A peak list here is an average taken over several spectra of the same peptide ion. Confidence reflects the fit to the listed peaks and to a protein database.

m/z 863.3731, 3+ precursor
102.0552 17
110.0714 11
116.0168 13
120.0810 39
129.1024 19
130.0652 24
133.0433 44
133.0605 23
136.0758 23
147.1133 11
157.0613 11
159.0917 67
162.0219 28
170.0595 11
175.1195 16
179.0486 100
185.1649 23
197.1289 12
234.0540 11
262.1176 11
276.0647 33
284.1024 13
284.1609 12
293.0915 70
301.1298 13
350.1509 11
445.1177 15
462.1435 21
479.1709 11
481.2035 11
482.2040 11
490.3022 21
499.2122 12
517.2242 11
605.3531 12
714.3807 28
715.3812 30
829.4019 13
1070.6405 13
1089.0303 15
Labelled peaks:
y1: 179.0486
y2: 293.0915
y3: 479.1709
b6: 517.2242
y2-NH3: 276.0647
y3-NH3: 462.1435
b2-H2O: 157.0613
b6-H2O: 499.2122
int. FN: 262.1176
int. WN: 301.1298
int. YW: 350.1509
immonium E: 102.0552
immonium H: 110.0714
immonium F: 120.0810
immonium C(cam): 133.0433
immonium Y: 136.0758
immonium W: 159.0917
Peptide call: SSEGGVFNNAAQVWNHTFYWNC(cam) [0.60] or anything else [0.40]

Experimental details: Biological source: Escherichia coli. Fragmentation method: HCD.